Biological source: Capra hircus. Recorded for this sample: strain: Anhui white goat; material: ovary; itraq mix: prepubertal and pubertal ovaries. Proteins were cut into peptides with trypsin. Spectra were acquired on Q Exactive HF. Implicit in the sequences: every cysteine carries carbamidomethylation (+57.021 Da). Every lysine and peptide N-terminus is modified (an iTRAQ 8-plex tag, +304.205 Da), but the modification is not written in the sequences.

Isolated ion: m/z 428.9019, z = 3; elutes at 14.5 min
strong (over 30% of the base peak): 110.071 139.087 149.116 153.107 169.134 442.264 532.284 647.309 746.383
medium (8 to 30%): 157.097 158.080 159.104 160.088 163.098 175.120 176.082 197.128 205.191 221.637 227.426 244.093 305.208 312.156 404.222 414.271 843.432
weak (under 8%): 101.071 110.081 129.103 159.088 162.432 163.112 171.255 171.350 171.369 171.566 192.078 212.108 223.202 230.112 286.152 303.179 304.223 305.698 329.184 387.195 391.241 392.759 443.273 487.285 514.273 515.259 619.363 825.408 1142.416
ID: HPVDQTQR
Match probability: 99%
Next best: nothing close
Modified residues: only the fixed ones | Formula: C47[13C]7H89N18[15N]O17 | Theoretical neutral mass: 1283.6889 Da | Mass error: -3.9 ppm | Bonds covered: 7 of 7 | Measured neutral mass: 1283.684 Da | Residues the ladder does not order: none
Matched peaks: {"101.071": "immonium Q", "110.071": "immonium H", "169.134": "int(PV-CO)", "175.120": "y1", "197.128": "int(PV)", "221.637": "b1 2+", "230.112": "int(QT)", "244.093": "int(DQ)", "286.152": "y2-NH3", "303.179": "y2", "312.156": "int(PVD)", "387.195": "y3-NH3", "404.222": "y3", "414.271": "a1", "442.264": "b1", "514.273": "y4-H2O", "515.259": "y4-NH3", "532.284": "y4", "647.309": "y5", "746.383": "y6", "825.408": "y7-H2O", "843.432": "y7"}